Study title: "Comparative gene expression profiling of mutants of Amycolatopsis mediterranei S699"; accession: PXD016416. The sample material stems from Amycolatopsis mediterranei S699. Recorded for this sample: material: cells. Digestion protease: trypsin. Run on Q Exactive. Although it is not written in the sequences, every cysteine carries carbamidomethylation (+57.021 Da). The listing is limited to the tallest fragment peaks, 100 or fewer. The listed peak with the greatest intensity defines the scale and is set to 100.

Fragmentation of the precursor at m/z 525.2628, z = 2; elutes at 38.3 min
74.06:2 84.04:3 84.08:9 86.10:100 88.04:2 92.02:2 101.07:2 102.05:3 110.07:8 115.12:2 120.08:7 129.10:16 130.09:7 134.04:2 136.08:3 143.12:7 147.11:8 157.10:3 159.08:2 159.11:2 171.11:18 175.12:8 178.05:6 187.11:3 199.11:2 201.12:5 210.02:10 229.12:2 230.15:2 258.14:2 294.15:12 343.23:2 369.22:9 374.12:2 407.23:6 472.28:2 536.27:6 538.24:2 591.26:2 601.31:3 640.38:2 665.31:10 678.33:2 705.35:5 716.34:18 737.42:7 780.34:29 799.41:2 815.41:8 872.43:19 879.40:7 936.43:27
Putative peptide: LGVDEELM(+15.99)K
Confidence: 99%
Lower-ranked matches: n/a
Modified residues: oxidation on M8 | Precursor mass error: -0.0 ppm | Bond coverage: 8 of 8 | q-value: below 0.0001 | From protein: Signal recognition particle protein (ffh, A0A9R0NTP4) | Location: 197-205 | Taxon: Amycolatopsis mediterranei | Observed mass: 1048.511 Da | Order taken from the database: none
Fragment assignments: 147.11 y(1), 294.15 y(2), 407.23 y(3), 536.27 y(4), 665.31 y(5), 780.34 y(6), 879.40 y(7), 936.43 y(8), 171.11 b(2), 129.10 y(1)-18, 130.09 y(1)-17, 230.15 y(2)-64, 343.23 y(3)-64, 716.34 y(6)-64, 815.41 y(7)-64, 872.43 y(8)-64, 143.12 a(2), 157.10 internal GV, 374.12 internal DEE, 84.04 imm(E-18), 84.08 imm(K-17), 86.10 imm(L/I), 88.04 imm(D), 102.05 imm(E)